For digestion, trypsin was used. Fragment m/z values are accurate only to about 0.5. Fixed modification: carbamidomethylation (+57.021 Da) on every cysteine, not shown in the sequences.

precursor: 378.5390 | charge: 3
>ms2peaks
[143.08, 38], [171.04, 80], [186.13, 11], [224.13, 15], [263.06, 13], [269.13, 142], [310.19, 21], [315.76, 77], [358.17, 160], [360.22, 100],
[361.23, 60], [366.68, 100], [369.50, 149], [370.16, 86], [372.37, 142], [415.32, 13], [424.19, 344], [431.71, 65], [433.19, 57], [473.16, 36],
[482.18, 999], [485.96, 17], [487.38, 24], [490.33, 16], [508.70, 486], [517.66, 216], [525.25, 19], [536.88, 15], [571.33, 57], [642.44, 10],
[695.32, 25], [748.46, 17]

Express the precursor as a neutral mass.
Taking the proton mass 1.00728 off the m/z and then multiplying by 3 gives 1132.595 Da.

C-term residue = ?
K (lysine).

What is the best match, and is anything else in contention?
- VATSR(+10.01)PQDNK(+8.01) (high)

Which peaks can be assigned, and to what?
y2 269.13, y7^2+ 431.71, y8^2+ 482.18, y9^2+ 517.66, b2 171.04, b5 525.25, b8^2+ 433.19, y8-H2O^2+ 473.16, y9-H2O^2+ 508.70, b7-H2O^2+ 366.68, b8-H2O^2+ 424.19, a2 143.08

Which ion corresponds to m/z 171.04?
m/z 171.04 is due to b2, that is, the first 2 residues (VA), charge 1+.

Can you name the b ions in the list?
b2, b5 and b8.

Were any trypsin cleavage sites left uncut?
No missed cleavages.

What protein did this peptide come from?
Cell cycle protein GpsB (gpsB, A6QGZ6), residues 73 to 82.